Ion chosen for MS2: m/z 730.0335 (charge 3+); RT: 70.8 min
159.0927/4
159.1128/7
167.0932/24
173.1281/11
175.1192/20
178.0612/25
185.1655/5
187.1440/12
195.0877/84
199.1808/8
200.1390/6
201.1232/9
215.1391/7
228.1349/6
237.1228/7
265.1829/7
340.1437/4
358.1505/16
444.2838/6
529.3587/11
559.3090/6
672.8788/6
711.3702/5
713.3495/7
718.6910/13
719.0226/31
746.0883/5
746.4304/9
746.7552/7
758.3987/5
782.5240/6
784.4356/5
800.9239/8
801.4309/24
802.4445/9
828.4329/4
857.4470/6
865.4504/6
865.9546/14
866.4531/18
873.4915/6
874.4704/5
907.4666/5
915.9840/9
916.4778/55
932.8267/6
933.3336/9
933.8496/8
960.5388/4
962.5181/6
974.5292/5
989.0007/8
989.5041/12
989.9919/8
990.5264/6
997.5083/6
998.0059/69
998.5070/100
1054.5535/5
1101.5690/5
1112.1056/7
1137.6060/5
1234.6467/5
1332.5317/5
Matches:
- GHYTEGAELIENVMDVVRR, very likely
Modified residues: none; Theoretical neutral mass: 2187.0743 Da; Protein match: Tubulin beta-1 chain (Tubb1, A2AQ07); Residues: 104-122; Measured neutral mass: 2187.079 Da; Order not fixed by the main ion series: G1-H2, G6-D15, V16-R18
Interpreted peaks:
159.0927/4 [unknown]
159.1128/7 [unknown]
167.0932/24 [a2]
173.1281/11 [unknown]
175.1192/20 [y1]
178.0612/25 [unknown]
185.1655/5 [unknown]
187.1440/12 [unknown]
195.0877/84 [b2]
199.1808/8 [unknown]
200.1390/6 [unknown]
201.1232/9 [unknown]
215.1391/7 [unknown]
228.1349/6 [unknown]
237.1228/7 [unknown]
265.1829/7 [y4^2]
340.1437/4 [b3-18]
358.1505/16 [b3]
444.2838/6 [unknown]
529.3587/11 [y4]
559.3090/6 [unknown]
672.8788/6 [unknown]
711.3702/5 [unknown]
713.3495/7 [unknown]
718.6910/13 [unknown]
719.0226/31 [unknown]
746.0883/5 [unknown]
746.4304/9 [unknown]
746.7552/7 [unknown]
758.3987/5 [y6-17]
782.5240/6 [unknown]
784.4356/5 [unknown]
800.9239/8 [y14^2]
801.4309/24 [unknown]
802.4445/9 [unknown]
828.4329/4 [unknown]
857.4470/6 [unknown]
865.4504/6 [y15^2]
865.9546/14 [unknown]
866.4531/18 [unknown]
873.4915/6 [unknown]
874.4704/5 [unknown]
907.4666/5 [y16-17^2]
915.9840/9 [y16^2]
916.4778/55 [unknown]
932.8267/6 [unknown]
933.3336/9 [unknown]
933.8496/8 [unknown]
960.5388/4 [unknown]
962.5181/6 [unknown]
974.5292/5 [unknown]
989.0007/8 [y17-17^2]
989.5041/12 [y17-17^2 iso1]
989.9919/8 [unknown]
990.5264/6 [unknown]
997.5083/6 [y17^2]
998.0059/69 [unknown]
998.5070/100 [unknown]
1054.5535/5 [unknown]
1101.5690/5 [unknown]
1112.1056/7 [unknown]
1137.6060/5 [unknown]
1234.6467/5 [unknown]
1332.5317/5 [unknown]

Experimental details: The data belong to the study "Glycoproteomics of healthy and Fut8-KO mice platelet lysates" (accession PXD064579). organism=Mus musculus. Conditions of this sample: material: platelet lysate; extract: HILIC glycopeptide enrichment of tryptic peptides. For digestion, trypsin was used. Run on Orbitrap Exploris 480, fragmented with HCD.